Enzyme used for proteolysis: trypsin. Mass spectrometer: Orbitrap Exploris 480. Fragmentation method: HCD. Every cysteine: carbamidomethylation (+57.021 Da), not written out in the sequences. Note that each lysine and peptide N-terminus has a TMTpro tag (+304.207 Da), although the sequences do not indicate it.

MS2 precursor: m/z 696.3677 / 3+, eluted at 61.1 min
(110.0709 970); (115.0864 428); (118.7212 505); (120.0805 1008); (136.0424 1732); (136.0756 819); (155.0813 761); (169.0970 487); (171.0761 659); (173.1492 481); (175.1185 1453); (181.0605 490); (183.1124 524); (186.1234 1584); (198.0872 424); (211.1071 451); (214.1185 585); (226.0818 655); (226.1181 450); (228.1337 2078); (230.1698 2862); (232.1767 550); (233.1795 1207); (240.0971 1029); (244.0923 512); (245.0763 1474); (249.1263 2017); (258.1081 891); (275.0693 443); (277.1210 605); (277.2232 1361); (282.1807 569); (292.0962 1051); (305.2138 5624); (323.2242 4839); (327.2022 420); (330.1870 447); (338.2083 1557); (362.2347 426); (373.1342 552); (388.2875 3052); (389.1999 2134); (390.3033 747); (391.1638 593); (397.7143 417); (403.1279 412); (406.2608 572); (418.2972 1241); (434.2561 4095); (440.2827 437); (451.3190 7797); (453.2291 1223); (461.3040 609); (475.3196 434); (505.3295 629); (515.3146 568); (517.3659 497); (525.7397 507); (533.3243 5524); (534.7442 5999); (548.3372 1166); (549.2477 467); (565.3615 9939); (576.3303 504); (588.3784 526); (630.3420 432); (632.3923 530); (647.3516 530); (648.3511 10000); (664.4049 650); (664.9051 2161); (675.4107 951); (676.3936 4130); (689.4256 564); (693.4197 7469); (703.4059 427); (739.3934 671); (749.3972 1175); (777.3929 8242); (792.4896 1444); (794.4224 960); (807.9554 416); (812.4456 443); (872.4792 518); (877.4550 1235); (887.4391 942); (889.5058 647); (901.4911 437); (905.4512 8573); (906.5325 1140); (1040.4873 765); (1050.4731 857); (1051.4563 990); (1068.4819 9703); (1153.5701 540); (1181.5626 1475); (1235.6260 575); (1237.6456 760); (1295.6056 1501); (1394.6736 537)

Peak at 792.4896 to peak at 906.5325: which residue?
A gap of 114.0429 fits asparagine (N), residue mass 114.0429.

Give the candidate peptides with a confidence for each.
{"EVDEQM(+31.99)LNVQNK": 0.90}

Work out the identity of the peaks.
186.1234 internal NV-28, 214.1185 internal NV, 228.1337 internal LN, 240.0971 internal EQ-18, 245.0763 internal DE, 249.1263 internal M(+31.99)L-28, 258.1081 internal EQ, 277.1210 internal M(+31.99)L, 292.0962 internal QM(+31.99), 305.2138 cleaved tag, 327.2022 internal LNV, 373.1342 internal DEQ, 391.1638 internal M(+31.99)LN, 406.2608 a1, 434.2561 b1, 451.3190 y1, 505.3295 a2, 515.3146 b2-18, 533.3243 b2, 548.3372 y2-17, 565.3615 y2, 630.3420 b3-18, 648.3511 b3, 675.4107 y3-18, 676.3936 y3-17, 693.4197 y3, 749.3972 a4, 777.3929 b4, 792.4896 y4, 877.4550 a5, 887.4391 b5-18, 889.5058 y5-17, 905.4512 b5, 906.5325 y5, 1040.4873 a6, 1050.4731 b6-18, 1051.4563 b6-17, 1068.4819 b6, 1153.5701 a7, 1181.5626 b7, 1295.6056 b8, 1394.6736 b9

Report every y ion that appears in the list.
y1, y2, y3, y4 and y5.

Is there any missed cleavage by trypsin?
No missed cleavages.